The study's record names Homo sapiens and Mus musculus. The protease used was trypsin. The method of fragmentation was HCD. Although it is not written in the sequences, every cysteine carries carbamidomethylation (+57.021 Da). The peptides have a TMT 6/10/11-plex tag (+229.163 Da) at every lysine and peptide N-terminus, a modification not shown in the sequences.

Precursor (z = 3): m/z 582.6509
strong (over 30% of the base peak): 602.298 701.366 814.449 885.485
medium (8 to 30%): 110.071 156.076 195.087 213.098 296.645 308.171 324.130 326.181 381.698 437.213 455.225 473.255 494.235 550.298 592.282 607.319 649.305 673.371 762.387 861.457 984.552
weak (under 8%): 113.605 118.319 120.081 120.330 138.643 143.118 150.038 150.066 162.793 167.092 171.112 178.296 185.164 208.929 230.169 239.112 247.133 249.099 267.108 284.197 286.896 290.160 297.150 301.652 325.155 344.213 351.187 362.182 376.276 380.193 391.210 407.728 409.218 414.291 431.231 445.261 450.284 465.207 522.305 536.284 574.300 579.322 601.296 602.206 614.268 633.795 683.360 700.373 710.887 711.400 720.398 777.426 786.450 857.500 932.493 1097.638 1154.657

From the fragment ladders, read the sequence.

The neutral mass is 1744.931 Da for the 3+ precursor at m/z 582.6509.

Series: y; read from: C-terminus; start: water plus a proton (19.018):
y1 156.076: +137.058 = H
y2 213.098: +57.022 = G
y3 326.181: +113.083 = L/I
y4 455.225: +129.044 = E
y5 592.282: +137.057 = H
y6 649.305: +57.023 = G
y7 762.387: +113.082 = L/I
y8 861.457: +99.070 = V
y9 932.493: +71.036 = A
Last y -> MH+ (whole peptide): 813.45 = an unresolved gap

b series read N-terminus first; origin at a proton (1.007):
b1 344.213: +343.206 = N with the terminal +229.16
b2 473.255: +129.042 = E
b3 602.298: +129.043 = E
b4 701.366: +99.068 = V
b5 814.449: +113.083 = L/I
b6 885.485: +71.036 = A
b7 984.552: +99.067 = V
b8 1097.638: +113.086 = L/I
b9 1154.657: +57.019 = G

matched_peptide = NEEVLAVLGHELGH; calculated_mass = 1744.931 Da. Telling L from I takes more than these masses.

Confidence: confident
Peak labels: 701.366 [b(4)]; 602.298 [b(3)]; 885.485 [b(6)]; 814.449 [b(5)]; 649.305 [y(6)]; 437.213 [y(4)-H2O]; 156.076 [y(1)]; 762.387 [y(7)]; 110.071 [H immonium]; 324.130 [internal GHE]; 984.552 [b(7)]; 326.181 [y(3)]; 473.255 [b(2)]; 213.098 [y(2)]; 455.225 [y(4)]; 195.087 [y(2)-H2O]; 673.371 [a(4)]; 296.645 [y(5)²⁺]; 592.282 [y(5)]; 381.698 [y(7)²⁺]; 308.171 [y(3)-H2O]; 861.457 [y(8)]; 574.300 [a(3)]; 932.493 [y(9)]; 267.108 [internal HE]; 325.155 [y(6)²⁺]; 1154.657 [b(9)]; 344.213 [b(1)]; 431.231 [y(8)²⁺]; 710.887 [b(11)²⁺]; 230.169 [whole tag]; 683.360 [b(4)-H2O]; 362.182 [internal HEL-H2O]; 1097.638 [b(8)]; 380.193 [internal HEL]; 284.197 [internal VLA]; 786.450 [a(5)]; 171.112 [internal AV]; 143.118 [internal AV-CO]; 249.099 [internal HE-H2O]; 239.112 [internal HE-CO]; 445.261 [a(2)]